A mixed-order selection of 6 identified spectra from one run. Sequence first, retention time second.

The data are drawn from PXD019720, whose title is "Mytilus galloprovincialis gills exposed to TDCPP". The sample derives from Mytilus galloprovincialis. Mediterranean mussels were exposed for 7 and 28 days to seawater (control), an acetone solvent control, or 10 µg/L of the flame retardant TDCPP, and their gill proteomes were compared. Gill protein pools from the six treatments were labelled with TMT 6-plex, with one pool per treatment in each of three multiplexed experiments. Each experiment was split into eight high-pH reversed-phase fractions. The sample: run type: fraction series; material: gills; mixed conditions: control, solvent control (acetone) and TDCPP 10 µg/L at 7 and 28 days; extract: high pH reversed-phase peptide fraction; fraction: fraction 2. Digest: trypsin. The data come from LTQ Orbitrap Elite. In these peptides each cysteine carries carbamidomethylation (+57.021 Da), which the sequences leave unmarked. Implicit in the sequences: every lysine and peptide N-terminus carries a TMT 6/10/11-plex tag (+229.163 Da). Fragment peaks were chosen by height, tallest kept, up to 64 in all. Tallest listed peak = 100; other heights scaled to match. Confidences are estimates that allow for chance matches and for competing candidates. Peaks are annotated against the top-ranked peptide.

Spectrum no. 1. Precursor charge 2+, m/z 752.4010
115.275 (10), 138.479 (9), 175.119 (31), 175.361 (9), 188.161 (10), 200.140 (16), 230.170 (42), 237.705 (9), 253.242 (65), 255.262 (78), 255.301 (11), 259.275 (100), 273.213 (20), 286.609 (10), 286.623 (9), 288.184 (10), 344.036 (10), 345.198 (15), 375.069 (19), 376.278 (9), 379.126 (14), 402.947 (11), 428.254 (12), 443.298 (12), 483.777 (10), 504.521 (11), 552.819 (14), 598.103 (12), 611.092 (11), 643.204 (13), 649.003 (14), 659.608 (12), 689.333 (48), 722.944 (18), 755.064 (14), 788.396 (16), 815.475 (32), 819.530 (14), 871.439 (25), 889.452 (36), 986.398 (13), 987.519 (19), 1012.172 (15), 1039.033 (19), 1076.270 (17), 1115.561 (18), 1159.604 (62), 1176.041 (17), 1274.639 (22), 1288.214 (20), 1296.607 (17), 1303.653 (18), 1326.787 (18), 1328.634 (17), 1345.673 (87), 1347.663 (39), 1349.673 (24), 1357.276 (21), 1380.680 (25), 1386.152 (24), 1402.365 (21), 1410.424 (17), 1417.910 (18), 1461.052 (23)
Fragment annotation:
175.119,y1 +R
815.475,y7
987.519,y9 +GD
1159.604,y11 +AT
345.198,b1 +D
689.333,b5
788.396,b6 +V
889.452,b7 +T
871.439,b7-H2O
230.170,cleaved tag
Putative IDs:
1. DATGDVTINVNR (confidence 0.99)
Elution time: 86.8 minutes

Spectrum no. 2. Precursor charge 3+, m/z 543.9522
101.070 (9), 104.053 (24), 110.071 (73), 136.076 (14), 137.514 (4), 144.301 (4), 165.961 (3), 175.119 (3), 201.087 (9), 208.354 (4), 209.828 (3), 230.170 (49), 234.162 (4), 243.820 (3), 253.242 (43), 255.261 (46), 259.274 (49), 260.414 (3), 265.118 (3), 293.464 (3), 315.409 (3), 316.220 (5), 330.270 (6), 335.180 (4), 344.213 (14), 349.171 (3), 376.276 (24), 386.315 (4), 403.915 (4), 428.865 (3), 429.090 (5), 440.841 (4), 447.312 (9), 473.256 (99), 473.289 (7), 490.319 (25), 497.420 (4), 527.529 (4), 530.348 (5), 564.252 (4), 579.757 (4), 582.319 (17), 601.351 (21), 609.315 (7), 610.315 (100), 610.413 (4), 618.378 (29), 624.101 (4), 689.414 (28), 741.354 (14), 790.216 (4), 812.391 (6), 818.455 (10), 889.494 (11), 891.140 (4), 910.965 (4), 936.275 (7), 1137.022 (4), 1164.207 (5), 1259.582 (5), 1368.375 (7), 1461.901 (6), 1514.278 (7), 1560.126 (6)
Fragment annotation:
376.276,y1 +K
490.319,y2 +N
618.378,y3 +Q
689.414,y4 +A
818.455,y5 +E
889.494,y6 +A
344.213,b1 +N
473.256,b2 +E
610.315,b3 +H
741.354,b4 +M
812.391,b5 +A
473.289,y2-NH3
601.351,y3-NH3
316.220,a1
582.319,a3
201.087,int AE
101.070,imm(Q)
104.053,imm(M)
110.071,imm(H)
230.170,cleaved tag
Putative IDs:
1. NEHMAEAQNK (confidence 0.99)
Elution time: 37.1 minutes

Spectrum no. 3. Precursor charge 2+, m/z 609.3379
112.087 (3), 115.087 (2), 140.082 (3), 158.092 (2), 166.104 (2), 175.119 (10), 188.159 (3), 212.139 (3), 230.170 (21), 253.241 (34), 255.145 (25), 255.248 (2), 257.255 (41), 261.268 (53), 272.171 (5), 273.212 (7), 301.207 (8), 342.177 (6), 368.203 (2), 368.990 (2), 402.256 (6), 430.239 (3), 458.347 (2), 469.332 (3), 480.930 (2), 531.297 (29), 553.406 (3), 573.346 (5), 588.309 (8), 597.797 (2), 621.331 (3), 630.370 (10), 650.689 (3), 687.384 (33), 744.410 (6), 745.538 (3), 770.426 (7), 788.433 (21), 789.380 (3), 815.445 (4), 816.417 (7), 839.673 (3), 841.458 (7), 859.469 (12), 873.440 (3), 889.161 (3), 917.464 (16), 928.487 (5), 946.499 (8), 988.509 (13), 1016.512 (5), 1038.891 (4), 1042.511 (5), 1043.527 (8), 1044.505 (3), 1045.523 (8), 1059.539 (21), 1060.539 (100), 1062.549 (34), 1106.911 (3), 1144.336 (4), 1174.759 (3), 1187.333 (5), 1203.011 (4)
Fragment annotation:
175.119,y1 +R
272.171,y2 +P
430.239,y4 +AS
588.309,y6 +GT
816.417,y8 +EV
917.464,y9 +T
301.207,b1 +A
402.256,b2 +T
531.297,b3 +E
630.370,b4 +V
687.384,b5 +G
788.433,b6 +T
859.469,b7 +A
946.499,b8 +S
158.092,y1-NH3
255.145,y2-NH3
342.177,y3-NH3
770.426,b6-H2O
841.458,b7-H2O
928.487,b8-H2O
273.212,a1
112.087,imm(R-NH3)
230.170,cleaved tag
Putative IDs:
1. ATEVGTASPR (confidence 0.99)
Elution time: 42.5 minutes

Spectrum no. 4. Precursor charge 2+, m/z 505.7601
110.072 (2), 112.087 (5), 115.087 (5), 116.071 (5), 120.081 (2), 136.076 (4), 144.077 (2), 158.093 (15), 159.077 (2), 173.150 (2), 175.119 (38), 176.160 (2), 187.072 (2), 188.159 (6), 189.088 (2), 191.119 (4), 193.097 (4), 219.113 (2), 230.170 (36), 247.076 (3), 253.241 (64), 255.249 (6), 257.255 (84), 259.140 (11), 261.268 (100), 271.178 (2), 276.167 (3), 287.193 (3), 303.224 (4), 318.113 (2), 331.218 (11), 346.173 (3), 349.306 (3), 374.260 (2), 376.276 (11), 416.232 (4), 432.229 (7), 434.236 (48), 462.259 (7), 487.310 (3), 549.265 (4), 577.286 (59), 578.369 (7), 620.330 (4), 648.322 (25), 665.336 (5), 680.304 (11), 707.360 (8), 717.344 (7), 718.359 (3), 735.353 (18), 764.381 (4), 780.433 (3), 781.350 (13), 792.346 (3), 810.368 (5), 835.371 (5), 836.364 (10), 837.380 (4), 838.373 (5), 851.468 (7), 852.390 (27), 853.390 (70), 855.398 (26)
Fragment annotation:
175.119,y1 +R
276.167,y2 +T
434.236,y4 +AS
549.265,y5 +D
680.304,y6 +M
331.218,b1 +T
462.259,b2 +M
577.286,b3 +D
648.322,b4 +A
735.353,b5 +S
158.093,y1-NH3
259.140,y2-NH3
346.173,y3-NH3
717.344,b5-H2O
303.224,a1
620.330,a4
707.360,a5
318.113,int MDA
112.087,imm(R-NH3)
230.170,cleaved tag
Putative IDs:
1. TMDASTR (confidence 0.99)
Elution time: 31.8 minutes

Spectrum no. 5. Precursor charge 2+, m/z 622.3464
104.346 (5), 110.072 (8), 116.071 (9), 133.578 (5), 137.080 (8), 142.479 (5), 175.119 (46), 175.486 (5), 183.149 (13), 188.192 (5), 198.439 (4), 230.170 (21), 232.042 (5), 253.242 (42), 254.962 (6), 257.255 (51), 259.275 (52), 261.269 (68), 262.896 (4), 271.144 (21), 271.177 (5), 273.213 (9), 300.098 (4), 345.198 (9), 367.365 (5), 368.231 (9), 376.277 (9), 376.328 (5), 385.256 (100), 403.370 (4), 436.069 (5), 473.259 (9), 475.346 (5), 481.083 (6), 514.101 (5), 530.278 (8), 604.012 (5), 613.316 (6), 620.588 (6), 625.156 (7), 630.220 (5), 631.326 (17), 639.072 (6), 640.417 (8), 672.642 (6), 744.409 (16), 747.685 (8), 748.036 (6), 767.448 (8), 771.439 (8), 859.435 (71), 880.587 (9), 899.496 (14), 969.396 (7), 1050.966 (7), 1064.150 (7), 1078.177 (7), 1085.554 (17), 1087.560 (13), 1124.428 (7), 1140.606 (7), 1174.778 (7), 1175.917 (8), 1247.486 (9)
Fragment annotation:
175.119,y1 +R
385.256,y3 +PL
771.439,y7
899.496,y8 +Q
345.198,b1 +D
473.259,b2 +Q
530.278,b3 +G
631.326,b4 +T
744.409,b5 +L
859.435,b6 +D
271.177,y2-NH3
368.231,y3-NH3
613.316,b4-H2O
230.170,cleaved tag
Putative IDs:
1. DQGTLDPLR (confidence 0.99)
Elution time: 93.1 minutes

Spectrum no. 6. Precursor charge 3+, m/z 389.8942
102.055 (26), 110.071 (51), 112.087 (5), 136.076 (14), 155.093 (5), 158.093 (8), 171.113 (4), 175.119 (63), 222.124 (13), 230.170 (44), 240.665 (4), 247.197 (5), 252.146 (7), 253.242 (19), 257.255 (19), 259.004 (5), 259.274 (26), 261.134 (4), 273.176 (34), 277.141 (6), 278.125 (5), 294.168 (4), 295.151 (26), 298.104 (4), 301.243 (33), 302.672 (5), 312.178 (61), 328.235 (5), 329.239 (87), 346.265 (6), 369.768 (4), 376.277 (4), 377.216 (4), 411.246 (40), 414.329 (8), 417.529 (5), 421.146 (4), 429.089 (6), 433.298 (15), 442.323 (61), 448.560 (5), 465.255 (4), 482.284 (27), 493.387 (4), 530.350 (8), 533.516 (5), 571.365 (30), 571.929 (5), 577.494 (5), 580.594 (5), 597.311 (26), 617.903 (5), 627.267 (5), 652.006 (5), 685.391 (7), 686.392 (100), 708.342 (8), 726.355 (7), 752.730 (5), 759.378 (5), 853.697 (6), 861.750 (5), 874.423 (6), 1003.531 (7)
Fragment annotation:
175.119,y1 +R
312.178,y2 +H
411.246,y3 +V
482.284,y4 +A
597.311,y5 +D
726.355,y6 +E
329.239,b1 +V
442.323,b2 +I
571.365,b3 +E
686.392,b4 +D
158.093,y1-NH3
294.168,y2-H2O
295.151,y2-NH3
465.255,y4-NH3
708.342,y6-H2O
301.243,a1
414.329,a2
171.113,int AV
102.055,imm(E)
110.071,imm(H)
112.087,imm(R-NH3)
230.170,cleaved tag
Putative IDs:
1. VIEDAVHR (confidence 0.99)
Elution time: 61.6 minutes